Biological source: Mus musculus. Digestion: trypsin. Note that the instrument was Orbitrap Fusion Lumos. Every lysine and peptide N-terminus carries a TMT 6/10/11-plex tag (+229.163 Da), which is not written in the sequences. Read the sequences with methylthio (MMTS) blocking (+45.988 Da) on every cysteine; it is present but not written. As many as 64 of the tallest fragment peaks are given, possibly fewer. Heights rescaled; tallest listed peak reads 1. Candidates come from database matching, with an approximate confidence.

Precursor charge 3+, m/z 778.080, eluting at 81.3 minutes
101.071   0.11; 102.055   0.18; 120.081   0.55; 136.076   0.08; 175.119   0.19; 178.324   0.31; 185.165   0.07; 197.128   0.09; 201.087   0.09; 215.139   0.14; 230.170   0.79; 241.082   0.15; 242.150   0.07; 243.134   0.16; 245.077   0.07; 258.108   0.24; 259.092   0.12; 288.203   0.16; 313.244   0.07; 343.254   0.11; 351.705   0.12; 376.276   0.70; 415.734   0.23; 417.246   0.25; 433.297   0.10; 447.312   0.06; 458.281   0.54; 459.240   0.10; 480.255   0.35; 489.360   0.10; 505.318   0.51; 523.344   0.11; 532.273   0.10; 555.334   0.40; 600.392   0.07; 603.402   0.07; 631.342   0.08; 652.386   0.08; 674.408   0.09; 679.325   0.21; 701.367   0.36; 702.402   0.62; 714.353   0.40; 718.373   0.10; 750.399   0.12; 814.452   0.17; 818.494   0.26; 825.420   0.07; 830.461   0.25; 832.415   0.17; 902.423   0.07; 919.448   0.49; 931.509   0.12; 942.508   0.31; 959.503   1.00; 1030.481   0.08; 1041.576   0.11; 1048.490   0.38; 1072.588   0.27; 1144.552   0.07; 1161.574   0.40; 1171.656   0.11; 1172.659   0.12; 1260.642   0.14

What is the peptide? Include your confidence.
LDPFQELVLESNSVDELR [99%]

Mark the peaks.
immonium Q	101.071
immonium E	102.055
immonium F	120.081
y1	175.119
internal EL-CO	215.139
cleaved tag	230.170
internal EL	243.134
internal DE	245.077
internal QE	258.108
y2	288.203
b1	343.254
y3	417.246
b2	458.281
y4	532.273
b3	555.334
y5	631.342
a4	674.408
b4	702.402
y6	718.373
b5	830.461
y7	832.415
y8-NH3	902.423
y8	919.448
a6	931.509
b6	959.503
y9-H2O	1030.481
y9	1048.490
b7	1072.588
y10-NH3	1144.552
y10	1161.574
b8	1171.656
b8 M+1	1172.659
y11	1260.642

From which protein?
Ubiquitin carboxyl-terminal hydrolase 47 (Usp47, Q8BY87), residues 1240 to 1257.

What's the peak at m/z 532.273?
The ion observed at m/z 532.273 is y4. It represents the last 4 residues (DELR), charge 1+.